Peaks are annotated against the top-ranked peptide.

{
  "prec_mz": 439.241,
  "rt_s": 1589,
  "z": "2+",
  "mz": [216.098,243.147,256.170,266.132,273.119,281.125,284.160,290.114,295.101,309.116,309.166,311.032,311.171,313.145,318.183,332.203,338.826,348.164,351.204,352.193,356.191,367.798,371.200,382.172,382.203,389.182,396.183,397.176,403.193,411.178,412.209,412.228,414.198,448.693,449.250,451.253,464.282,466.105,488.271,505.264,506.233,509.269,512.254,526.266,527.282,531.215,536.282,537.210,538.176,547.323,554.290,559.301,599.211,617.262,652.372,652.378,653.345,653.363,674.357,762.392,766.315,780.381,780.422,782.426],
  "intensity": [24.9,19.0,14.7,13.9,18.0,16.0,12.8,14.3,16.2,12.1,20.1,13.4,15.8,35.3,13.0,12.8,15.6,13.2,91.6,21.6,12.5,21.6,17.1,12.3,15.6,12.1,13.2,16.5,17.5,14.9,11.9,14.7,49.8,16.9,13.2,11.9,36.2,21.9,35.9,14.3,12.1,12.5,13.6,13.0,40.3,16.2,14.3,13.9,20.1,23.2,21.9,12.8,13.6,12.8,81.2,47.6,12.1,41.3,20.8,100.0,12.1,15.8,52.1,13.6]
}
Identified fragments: 351.204 y3, 464.282 y4, 652.372 y6, 780.422 y7, 313.145 b3, 414.198 b4, 527.282 b5, 674.357 b6, 547.323 y5-H2O, 382.203 y7-NH3++, 396.183 b4-H2O, 397.176 b4-NH3, 509.269 b5-H2O, 318.183 int. LFG
Putative IDs: {"PQSTLFGK": "fairly confident, 95%"}
Modified residues: none; Theoretical neutral mass: 876.4705 Da; Intensity explained: 35%; Species: Caulobacter vibrioides; Neutral mass: 876.467 Da; Stretches of unproven order: G7-K8

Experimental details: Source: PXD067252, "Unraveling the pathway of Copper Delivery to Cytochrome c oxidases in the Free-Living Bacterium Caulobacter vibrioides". Sample source (organism): Caulobacter vibrioides NA1000. The study examines how Caulobacter vibrioides delivers copper to its aa3-type and cbb3-type cytochrome c oxidases, including the roles of the FixI ATPase, the PccA chaperone, CtaG and the outer membrane receptor TccA. Label-free proteomics compared whole-cell proteomes of wild type and Cu-trafficking or oxidase mutants, and of cells grown aerobically or microaerobically in PYE medium. Recorded for this sample: strain: NA1000; material: whole cells. The protein sample was treated with trypsin for digestion. Recorded on timsTOF Pro.